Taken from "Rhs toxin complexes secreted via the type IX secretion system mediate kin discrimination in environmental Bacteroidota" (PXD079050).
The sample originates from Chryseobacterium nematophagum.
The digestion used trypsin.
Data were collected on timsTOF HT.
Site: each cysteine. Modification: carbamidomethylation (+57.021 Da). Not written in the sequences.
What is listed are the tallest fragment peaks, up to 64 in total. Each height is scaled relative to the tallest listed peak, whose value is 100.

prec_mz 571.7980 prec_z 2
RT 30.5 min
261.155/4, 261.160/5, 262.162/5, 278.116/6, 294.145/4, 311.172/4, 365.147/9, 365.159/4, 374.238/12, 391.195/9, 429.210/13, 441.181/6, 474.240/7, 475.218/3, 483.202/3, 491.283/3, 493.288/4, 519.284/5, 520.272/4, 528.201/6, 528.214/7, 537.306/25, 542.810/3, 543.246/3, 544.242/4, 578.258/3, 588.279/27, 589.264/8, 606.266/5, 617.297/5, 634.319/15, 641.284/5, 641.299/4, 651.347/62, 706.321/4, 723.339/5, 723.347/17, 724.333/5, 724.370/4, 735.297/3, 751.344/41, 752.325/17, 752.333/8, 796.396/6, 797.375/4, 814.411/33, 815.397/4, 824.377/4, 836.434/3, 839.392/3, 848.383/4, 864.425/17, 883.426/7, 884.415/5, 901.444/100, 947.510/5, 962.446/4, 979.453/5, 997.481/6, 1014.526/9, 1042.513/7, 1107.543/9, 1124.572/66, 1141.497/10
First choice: QLSYNYLNK
How sure: 0.99
Runners-up: -
Mass error: +4.1 ppm
Matched intensity: 62%
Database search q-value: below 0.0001
Ion assignments: 261.155 [y2], 374.238 [y3], 537.306 [y4], 651.347 [y5], 814.411 [y6], 901.444 [y7], 1014.526 [y8], 520.272 [y4-NH3], 634.319 [y5-NH3], 797.375 [y6-NH3], 883.426 [y7-H2O], 884.415 [y7-NH3], 311.172 [b3-H2O], 474.240 [b4-H2O], 475.218 [b4-NH3], 588.279 [b5-H2O], 589.264 [b5-NH3], 751.344 [b6-H2O], 752.325 [b6-NH3], 864.425 [b7-H2O], 979.453 [b8-NH3], 278.116 [internal YN], 365.147 [internal SYN], 391.195 [internal NYL], 441.181 [internal YNY]